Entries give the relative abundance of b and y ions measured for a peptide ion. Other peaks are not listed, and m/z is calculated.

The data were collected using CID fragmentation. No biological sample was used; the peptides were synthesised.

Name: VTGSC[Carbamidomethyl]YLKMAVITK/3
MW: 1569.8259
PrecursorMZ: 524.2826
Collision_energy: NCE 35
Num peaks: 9
201.12 10 b2
395.75 1 y7 2+
460.31 1 y4
505.21 3 b5
657.35 2 y11 2+
662.39 2 y6
685.86 100 y12 2+
736.39 60 y13 2+
790.49 2 y7

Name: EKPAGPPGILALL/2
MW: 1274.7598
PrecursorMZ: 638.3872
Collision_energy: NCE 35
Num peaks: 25
245.19 19 y2
258.14 5 b2
316.22 6 y3
424.24 3 b9 2+
426.23 8 b4
429.31 6 y4
480.78 6 b10 2+
483.26 11 b5
516.30 42 b11 2+
542.39 4 y5
572.84 100 b12 2+
573.87 37 y12 2+
580.31 3 b6
599.41 3 y6
677.36 4 b7
696.47 7 y7
734.38 2 b8
793.52 15 y8
847.47 12 b9
850.54 12 y9
921.58 2 y10
960.55 22 b10
1018.63 96 y11
1031.59 45 b11
1144.67 6 b12

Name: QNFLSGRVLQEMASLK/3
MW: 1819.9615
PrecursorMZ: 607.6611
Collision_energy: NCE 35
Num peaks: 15
243.11 4 b2
390.18 4 b3
418.27 4 y4
549.31 13 y5
587.83 9 y10 2+
590.29 9 b5
616.34 65 y11 2+
659.86 100 y12 2+
678.35 13 y6
716.40 43 y13 2+
789.94 70 y14 2+
806.41 30 y7
846.96 9 y15 2+
902.48 9 b8
919.49 4 y8

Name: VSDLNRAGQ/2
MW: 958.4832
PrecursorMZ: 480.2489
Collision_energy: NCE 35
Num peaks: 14
187.11 24 b2
302.13 30 b3
329.69 2 y6 2+
343.19 7 b6 2+
378.70 2 b7 2+
387.20 42 y7 2+
415.22 27 b4
431.24 75 y4
529.26 17 b5
545.28 100 y5
658.36 32 y6
756.40 5 b7
773.39 89 y7
860.42 29 y8

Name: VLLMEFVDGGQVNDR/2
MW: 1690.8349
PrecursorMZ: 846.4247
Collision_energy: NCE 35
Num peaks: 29
290.15 6 y2
326.24 6 b3
404.19 24 y3
457.28 4 b4
503.26 35 y4
553.76 2 y10 2+
586.33 14 b5
618.29 2 y11 2+
631.32 17 y5
683.81 11 y12 2+
688.34 32 y6
733.40 38 b6
740.35 31 y13 2+
745.36 74 y7
796.89 4 y14 2+
832.46 48 b7
860.39 100 y8
947.49 42 b8
959.45 49 y9
1004.51 17 b9
1061.53 14 b10
1106.52 54 y10
1189.59 29 b11
1235.57 30 y11
1288.66 35 b12
1366.61 15 y12
1402.70 10 b13
1479.69 3 y13
1517.73 3 b14

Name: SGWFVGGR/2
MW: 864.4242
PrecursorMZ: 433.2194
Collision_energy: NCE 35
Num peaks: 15
145.06 2 b2
175.12 4 y1
232.14 4 y2
289.16 54 y3
331.14 54 b3
361.19 53 y6 2+
388.23 52 y4
389.70 16 y7 2+
478.21 24 b4
535.30 100 y5
577.28 37 b5
634.30 3 b6
691.32 1 b7
721.38 9 y6
778.40 1 y7

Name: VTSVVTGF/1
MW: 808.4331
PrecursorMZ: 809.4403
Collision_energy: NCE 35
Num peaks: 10
288.16 4 b3
324.16 9 y3
387.22 27 b4
423.22 24 y4
486.29 48 b5
522.29 7 y5
587.34 35 b6
609.32 20 y6
644.36 100 b7
710.37 4 y7

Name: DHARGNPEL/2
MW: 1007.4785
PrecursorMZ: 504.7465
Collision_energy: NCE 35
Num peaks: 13
253.09 9 b2
324.13 2 b3
326.15 3 b6 2+
358.20 17 y3
374.68 7 b7 2+
439.20 100 b8 2+
447.23 9 y8 2+
472.24 2 y4
480.23 2 b4
651.30 24 b6
685.36 3 y6
756.40 11 y7
877.39 2 b8

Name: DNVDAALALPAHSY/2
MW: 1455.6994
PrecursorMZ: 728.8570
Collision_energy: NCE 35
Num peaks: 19
329.15 1 b3
406.17 2 y3
515.21 2 b5
564.79 3 y11 2+
574.26 100 y5
586.25 6 b6
594.80 2 b12 2+
614.32 2 y12 2+
638.32 9 b13 2+
671.34 3 y13 2+
687.35 26 y6
699.33 9 b7
758.38 18 y7
770.37 20 b8
871.47 10 y8
883.45 78 b9
942.50 5 y9
1013.54 2 y10
1128.57 3 y11